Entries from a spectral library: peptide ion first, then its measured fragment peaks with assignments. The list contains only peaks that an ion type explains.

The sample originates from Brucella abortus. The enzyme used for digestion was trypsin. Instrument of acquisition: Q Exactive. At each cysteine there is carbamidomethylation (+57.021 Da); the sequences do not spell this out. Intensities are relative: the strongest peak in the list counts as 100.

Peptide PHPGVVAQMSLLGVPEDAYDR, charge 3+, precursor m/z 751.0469
136.076	5	immonium Y
175.120	18	y1
200.103	6	internal-AQ
235.121	8	b2
393.716	8	b8++
433.189	27	y7++
493.753	7	b10-H2O++
502.750	7	b10++
524.246	22	y4
550.291	8	b11-H2O++
639.275	16	y5
786.423	18	b8
865.369	100	y7
986.484	18	b10-H2O
1021.465	51	y9
1117.582	7	b11
1134.546	9	y10
1287.685	10	b13
How sure: 99%

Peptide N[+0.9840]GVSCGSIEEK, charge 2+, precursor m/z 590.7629
129.103	12	y1-H2O
130.086	6	y1-NH3
145.061	7	a2
147.113	7	y1
173.056	10	b2
187.108	6	internal-VS
244.130	22	a3
248.071	7	internal-SC
258.145	9	y2-H2O
272.125	11	b3
276.157	12	y2
305.092	3	internal-SCG
341.146	6	b4-H2O
387.189	19	y3-H2O
405.198	13	y3
411.687	3	y7++
518.281	7	y4
605.317	6	y5
662.337	41	y6
822.368	31	y7
891.381	6	y8-H2O
909.401	100	y8
1008.467	2	y9
1065.484	3	y10
How sure: 99%

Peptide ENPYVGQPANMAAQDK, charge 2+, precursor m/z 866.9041
226.082	6	b2-H2O
233.130	36	internal-PY-CO
244.093	22	b2
261.124	33	internal-PY
323.136	10	b3-H2O
341.146	3	b3
360.192	15	internal-PYV
417.214	3	internal-PYVG
461.235	15	y4
476.214	11	a4
485.216	5	internal-PANMA
486.199	10	b4-H2O
487.186	3	b4-NH3
504.208	14	b4
528.246	3	y10-H2O++
532.275	10	y5
545.276	9	internal-PYVGQ
556.255	5	internal-PANMAA
585.264	3	b5-H2O
586.250	6	b5-NH3
603.280	7	b5
663.317	7	y6
745.360	16	y14++
777.353	6	y7
788.357	3	b7
945.447	100	y9
1056.473	8	y10-NH3
1073.508	3	y10
1113.491	6	y11-NH3
1130.528	74	y11
1212.568	3	y12-NH3
1229.592	27	y12
How sure: 99%